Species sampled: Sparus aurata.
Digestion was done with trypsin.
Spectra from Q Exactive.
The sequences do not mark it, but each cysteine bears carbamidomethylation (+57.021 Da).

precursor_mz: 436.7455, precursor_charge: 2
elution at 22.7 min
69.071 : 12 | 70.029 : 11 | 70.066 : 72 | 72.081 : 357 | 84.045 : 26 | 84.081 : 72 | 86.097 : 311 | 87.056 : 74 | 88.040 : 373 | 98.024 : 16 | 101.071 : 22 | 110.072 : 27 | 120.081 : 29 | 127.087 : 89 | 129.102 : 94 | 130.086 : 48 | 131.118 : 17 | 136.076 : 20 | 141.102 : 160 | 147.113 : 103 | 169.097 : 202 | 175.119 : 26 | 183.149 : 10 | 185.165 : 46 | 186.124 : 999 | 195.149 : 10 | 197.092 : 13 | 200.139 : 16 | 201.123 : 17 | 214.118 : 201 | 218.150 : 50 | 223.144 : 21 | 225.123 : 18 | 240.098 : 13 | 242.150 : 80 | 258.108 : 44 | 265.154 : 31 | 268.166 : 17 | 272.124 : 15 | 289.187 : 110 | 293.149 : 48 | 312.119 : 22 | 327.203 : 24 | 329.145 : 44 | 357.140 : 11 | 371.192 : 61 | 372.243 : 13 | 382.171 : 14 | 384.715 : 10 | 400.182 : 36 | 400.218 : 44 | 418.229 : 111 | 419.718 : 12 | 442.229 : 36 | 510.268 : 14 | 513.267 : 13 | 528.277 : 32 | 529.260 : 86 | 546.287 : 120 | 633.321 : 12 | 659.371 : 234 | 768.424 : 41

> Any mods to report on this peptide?
No.

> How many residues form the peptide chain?
It contains 8 residues.

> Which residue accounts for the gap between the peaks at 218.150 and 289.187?
It works out to 71.037, which fits alanine (A) (residue mass 71.037).

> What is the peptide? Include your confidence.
{"NVIQEAAK": "99%"}

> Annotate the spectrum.
y1	147.11
y2	218.15
y3	289.19
y4	418.23
y5	546.29
y6	659.37
b2	214.12
b3	327.20
y1-H2O	129.10
y1-NH3	130.09
y2-H2O	200.14
y2-NH3	201.12
y4-H2O	400.22
y5-H2O	528.28
y5-NH3	529.26
b2-NH3	197.09
a1	87.06
a2	186.12
internal QE-H2O	240.10
internal IQ	242.15
internal QE	258.11
internal EAA	272.12
internal QEA	329.15
internal IQE	371.19
internal QEAA	400.18
internal IQEA	442.23
immonium V	72.08
immonium E-H2O	84.05
immonium K-NH3	84.08
immonium L/I	86.10
immonium Q	101.07